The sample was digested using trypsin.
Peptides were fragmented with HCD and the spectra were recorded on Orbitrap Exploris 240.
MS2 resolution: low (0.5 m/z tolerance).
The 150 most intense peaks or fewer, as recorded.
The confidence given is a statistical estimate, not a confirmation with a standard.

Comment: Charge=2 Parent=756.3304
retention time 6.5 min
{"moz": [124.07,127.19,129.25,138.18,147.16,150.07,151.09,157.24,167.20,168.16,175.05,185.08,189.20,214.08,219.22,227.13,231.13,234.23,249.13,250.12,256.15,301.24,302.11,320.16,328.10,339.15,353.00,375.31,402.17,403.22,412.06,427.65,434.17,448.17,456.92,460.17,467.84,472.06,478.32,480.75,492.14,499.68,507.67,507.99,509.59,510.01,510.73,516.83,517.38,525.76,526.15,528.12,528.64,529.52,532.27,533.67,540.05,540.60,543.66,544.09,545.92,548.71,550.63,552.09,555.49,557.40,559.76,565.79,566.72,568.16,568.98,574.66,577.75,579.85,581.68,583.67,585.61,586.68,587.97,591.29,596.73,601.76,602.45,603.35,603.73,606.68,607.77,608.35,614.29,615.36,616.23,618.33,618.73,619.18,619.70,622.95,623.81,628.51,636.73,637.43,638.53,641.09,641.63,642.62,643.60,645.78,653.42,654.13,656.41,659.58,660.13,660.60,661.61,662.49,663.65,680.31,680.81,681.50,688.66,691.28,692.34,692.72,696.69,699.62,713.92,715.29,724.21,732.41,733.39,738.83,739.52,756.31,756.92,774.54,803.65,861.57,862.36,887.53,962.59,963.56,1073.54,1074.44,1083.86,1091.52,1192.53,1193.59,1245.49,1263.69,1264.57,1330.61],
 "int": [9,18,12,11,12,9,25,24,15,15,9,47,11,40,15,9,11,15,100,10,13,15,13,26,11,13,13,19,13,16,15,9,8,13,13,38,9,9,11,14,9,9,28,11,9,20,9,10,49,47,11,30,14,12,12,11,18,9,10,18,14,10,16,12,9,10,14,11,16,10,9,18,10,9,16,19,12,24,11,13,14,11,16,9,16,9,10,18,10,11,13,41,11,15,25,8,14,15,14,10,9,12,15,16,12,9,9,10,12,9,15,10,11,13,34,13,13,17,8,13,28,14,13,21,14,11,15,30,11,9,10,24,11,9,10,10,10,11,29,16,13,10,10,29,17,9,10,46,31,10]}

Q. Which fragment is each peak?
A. 147.16 is y1, 231.13 is b2-H2O, 234.23 is y2, 249.13 is b2, 320.16 is b3, 403.22 is b4-H2O, 460.17 is y4, 517.38 is y5, 532.27 is b5-H2O, 618.33 is y6, 732.41 is y7, 733.39 is y7 M+1, 1073.54 is y10-H2O, 1074.44 is y10-H2O M+1, 1091.52 is y10, 1192.53 is y11, 1193.59 is y11 M+1, 1263.69 is y12, 1264.57 is y12 M+1

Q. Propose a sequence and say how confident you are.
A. TM[Oxidation]ATETENTGPESK
Certainty: very high, 99%

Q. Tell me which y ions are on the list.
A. y1, y2, y4, y5, y6, y7, y10, y11 and y12.

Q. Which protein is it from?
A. Failed axon connections isoform X1 (409643, A0A7M7R726), residues 2 to 15.